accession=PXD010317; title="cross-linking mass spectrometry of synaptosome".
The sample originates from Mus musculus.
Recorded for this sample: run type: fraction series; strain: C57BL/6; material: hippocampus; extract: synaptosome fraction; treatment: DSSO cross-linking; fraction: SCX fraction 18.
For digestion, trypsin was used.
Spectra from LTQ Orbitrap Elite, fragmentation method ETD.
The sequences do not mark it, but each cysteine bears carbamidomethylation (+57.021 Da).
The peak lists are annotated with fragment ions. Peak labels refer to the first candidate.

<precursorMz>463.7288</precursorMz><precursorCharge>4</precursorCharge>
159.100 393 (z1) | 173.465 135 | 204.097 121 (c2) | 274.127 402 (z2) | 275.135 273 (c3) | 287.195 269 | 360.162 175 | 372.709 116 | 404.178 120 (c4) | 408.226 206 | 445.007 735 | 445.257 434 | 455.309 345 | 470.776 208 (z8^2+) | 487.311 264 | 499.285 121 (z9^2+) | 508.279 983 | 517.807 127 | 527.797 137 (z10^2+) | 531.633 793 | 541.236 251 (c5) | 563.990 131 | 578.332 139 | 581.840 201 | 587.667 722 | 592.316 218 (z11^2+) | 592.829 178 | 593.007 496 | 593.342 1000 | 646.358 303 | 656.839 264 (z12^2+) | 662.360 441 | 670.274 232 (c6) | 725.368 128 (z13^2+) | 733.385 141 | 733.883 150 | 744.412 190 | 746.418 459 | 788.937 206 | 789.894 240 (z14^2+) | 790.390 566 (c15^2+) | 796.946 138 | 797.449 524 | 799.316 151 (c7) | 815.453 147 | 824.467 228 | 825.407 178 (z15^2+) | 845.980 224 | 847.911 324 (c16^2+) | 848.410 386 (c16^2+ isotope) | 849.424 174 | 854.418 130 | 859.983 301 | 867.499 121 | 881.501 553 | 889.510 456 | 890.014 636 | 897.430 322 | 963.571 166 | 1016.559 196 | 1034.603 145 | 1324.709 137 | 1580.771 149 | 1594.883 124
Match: EGAEHEEGGNAILVRDR (99%)
Formula: C75H122N26O29
Calculated monoisotopic mass: 1850.8871 Da
Bonds covered: 10 of 16
Protein match: Peptidyl-glycine alpha-amidating monooxygenase (Pam, P97467)
Protein's organism: Mus musculus
Residues whose order the peaks leave open: E1-G2, N10-R15